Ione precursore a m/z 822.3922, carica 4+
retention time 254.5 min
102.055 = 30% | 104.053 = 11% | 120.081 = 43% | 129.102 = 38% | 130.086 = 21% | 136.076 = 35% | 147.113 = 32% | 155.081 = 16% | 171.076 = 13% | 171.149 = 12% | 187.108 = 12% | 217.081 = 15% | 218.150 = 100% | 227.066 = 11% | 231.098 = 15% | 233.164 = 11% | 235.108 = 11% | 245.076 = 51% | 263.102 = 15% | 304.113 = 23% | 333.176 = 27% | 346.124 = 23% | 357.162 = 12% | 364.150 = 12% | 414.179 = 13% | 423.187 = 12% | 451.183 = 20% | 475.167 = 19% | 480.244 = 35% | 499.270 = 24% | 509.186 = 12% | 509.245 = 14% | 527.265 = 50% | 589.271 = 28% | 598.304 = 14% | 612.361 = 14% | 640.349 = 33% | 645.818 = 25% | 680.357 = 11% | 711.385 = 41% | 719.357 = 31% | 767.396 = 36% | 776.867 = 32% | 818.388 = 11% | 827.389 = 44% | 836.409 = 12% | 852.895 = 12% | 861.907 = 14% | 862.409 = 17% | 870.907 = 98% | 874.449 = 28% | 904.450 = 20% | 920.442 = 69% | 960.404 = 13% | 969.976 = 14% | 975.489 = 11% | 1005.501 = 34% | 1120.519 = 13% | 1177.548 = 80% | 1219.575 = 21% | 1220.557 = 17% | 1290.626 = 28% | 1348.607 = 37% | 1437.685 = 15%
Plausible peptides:
1) GPMAGILAYTEDEVVSTDFLGDTHSSIFDAK [confident, 99%]
PTMs: none
Theoretical neutral mass: 3285.5387 Da
Precursor mass error: +0.3 ppm
Source protein: Glyceraldehyde-3-phosphate dehydrogenase, testis-specific (GAPDHS, O14556)
Neutral mass: 3285.540 Da
Residues whose order the peaks leave open: G1-P2, M3-A4, E11-D12, S26-I27
Identified fragments:
147.113: y1
218.150: y2
333.176: y3
480.244: y4
680.357: y6
767.396: y7
904.450: y8
1005.501: y9
1120.519: y10
1177.548: y11
589.271: y11^2
1290.626: y12
645.818: y12^2
1437.685: y13
719.357: y13^2
776.867: y14^2
827.389: y15^2
870.907: y16^2
920.442: y17^2
969.976: y18^2
155.081: b2
357.162: b4
414.179: b5
527.265: b6
640.349: b7
711.385: b8
874.449: b9
975.489: b10
1219.575: b12
1348.607: b13
129.102: y1-H2O
130.086: y1-NH3
818.388: y15-H2O^2
861.907: y16-H2O^2
499.270: a6
187.108: int. VS
217.081: int. TD
227.066: int. ED-H2O
231.098: int. TE
235.108: int. AY
245.076: int. ED
263.102: int. DF
304.113: int. STD
346.124: int. TED
364.150: int. TDF
451.183: int. STDF
475.167: int. TEDE
509.186: int. YTED
102.055: imm(E)
104.053: imm(M)
120.081: imm(F)
136.076: imm(Y)
862.409: y16-H2O^2 13C

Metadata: This sample is of Homo sapiens origin. The sample: material: ejaculated spermatozoa. Proteins were proteolysed with trypsin. Fragmentation method: HCD.